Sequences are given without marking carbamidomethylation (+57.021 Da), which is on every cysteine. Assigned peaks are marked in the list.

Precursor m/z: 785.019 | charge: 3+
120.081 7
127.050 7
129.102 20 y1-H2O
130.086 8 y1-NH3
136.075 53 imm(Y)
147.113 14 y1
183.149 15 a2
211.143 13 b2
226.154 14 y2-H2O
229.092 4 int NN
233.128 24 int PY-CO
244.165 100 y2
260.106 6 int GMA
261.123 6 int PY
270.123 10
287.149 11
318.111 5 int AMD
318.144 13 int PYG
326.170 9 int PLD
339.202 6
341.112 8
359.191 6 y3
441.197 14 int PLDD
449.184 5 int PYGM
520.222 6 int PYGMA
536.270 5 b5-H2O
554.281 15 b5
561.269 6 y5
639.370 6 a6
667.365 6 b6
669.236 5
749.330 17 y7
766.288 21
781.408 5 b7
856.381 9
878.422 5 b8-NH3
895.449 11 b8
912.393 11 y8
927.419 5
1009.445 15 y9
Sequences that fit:
* LPLDDLNNYDGNPYGMAMDPK, high
Modifications: none | Explained intensity: 83% | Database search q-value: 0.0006 | Measured neutral mass: 2352.035 Da | Residues whose order the peaks leave open: L1-P2, L3-D5, Y9-N12, G15-M16, A17-M18

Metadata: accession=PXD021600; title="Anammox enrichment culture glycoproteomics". The study covers Candidatus Kuenenia stuttgartensis and Candidatus Brocadia sapporoensis. Bead-beating lysis, TCA precipitation, reduction/alkylation, trypsin digestion, HLB desalting, optional ZIC glycopeptide enrichment or in-gel digestion; nanoLC C18 on Q Exactive Plus, DDA top10 (MS2 17K or 140K resolution). Sample details: material: enrichment culture biomass. Digestion of the proteins employed trypsin. The fragments were produced by HCD.